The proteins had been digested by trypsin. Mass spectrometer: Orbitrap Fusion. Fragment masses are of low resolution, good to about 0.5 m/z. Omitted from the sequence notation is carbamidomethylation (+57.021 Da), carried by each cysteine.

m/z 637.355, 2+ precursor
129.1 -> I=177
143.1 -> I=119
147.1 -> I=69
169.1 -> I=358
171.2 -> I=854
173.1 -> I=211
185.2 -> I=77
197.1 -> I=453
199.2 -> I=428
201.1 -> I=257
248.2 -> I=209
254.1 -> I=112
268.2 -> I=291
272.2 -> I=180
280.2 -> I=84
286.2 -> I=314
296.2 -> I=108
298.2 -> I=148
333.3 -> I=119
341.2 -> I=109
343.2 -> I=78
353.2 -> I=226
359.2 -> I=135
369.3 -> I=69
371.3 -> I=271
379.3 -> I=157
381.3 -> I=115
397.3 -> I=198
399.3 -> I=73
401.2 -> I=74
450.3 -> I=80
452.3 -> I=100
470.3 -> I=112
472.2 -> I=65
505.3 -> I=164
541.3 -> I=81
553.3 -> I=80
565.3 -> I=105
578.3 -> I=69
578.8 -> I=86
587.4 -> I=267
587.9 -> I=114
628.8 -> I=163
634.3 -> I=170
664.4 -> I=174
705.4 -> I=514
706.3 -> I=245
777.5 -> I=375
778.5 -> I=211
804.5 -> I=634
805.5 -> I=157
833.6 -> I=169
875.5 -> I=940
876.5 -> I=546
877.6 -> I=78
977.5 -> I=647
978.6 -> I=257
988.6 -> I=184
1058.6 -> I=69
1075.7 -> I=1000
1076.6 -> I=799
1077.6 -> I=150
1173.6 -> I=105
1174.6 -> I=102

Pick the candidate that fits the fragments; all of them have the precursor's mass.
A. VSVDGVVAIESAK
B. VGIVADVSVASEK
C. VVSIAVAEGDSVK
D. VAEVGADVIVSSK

C, which is VVSIAVAEGDSVK.

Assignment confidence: near certain
Marked peaks: 129.1 y1-18 | 147.1 y1 | 171.2 a2 | 199.2 b2 | 268.2 b3-18 | 286.2 b3 | 333.3 y3 | 353.2 y7^2+ | 371.3 a4 | 381.3 b4-18 | 399.3 b4 | 452.3 b5-18 | 470.3 b5 | 505.3 y5 | 587.9 y12^2+ | 634.3 y6 | 705.4 y7 | 706.3 y7 isotope | 804.5 y8 | 805.5 y8 isotope | 875.5 y9 | 876.5 y9 isotope | 988.6 y10 | 1058.6 y11-17 | 1075.7 y11 | 1076.6 y11 isotope | 1174.6 y12